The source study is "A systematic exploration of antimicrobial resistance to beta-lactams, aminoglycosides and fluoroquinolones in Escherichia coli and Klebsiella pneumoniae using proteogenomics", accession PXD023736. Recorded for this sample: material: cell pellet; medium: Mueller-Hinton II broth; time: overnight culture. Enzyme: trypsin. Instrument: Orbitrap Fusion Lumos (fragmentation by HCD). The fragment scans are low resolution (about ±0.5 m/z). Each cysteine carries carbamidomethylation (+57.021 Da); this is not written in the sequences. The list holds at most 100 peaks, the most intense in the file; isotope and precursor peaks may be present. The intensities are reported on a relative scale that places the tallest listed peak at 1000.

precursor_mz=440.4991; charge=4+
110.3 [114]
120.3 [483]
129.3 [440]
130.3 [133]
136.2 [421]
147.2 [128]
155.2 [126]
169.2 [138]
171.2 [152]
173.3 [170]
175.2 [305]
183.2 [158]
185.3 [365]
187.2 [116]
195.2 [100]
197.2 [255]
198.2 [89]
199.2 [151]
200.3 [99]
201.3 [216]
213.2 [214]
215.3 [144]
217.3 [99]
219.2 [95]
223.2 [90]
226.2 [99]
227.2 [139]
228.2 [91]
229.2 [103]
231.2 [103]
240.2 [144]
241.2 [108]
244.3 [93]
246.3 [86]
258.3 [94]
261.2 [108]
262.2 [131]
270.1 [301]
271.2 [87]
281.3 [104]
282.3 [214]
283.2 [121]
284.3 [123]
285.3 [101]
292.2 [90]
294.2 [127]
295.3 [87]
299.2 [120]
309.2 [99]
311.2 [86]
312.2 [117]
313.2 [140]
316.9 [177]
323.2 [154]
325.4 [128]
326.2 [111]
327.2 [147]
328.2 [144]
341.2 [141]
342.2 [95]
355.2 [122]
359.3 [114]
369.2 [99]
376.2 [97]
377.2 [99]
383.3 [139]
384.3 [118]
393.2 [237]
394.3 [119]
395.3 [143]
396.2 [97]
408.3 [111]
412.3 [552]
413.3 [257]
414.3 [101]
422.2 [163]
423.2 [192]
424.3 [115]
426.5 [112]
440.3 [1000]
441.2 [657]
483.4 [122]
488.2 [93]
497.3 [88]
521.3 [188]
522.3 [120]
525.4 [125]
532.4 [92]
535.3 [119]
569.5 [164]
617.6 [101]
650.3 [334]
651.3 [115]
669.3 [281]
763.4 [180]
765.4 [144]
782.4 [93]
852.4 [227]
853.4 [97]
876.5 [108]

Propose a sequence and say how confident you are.
KAVLLPGDLSDEKFAR
Match confidence: high, 99%

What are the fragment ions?
120.3 is imm. F | 175.2 is y1 | 197.2 is y3^2+ | 299.2 is b3 | 376.2 is y3-17 | 393.2 is y3 | 395.3 is b4-17 | 412.3 is b4 | 483.4 is y8^2+ | 521.3 is y4 | 525.4 is b5 | 569.5 is y10^2+ | 650.3 is y5 | 651.3 is y5 isotope | 765.4 is y6 | 852.4 is y7 | 853.4 is y7 isotope

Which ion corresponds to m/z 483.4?
The signal at m/z 483.4 is annotated y8^2+: the last 8 residues (LSDEKFAR), charge 2+.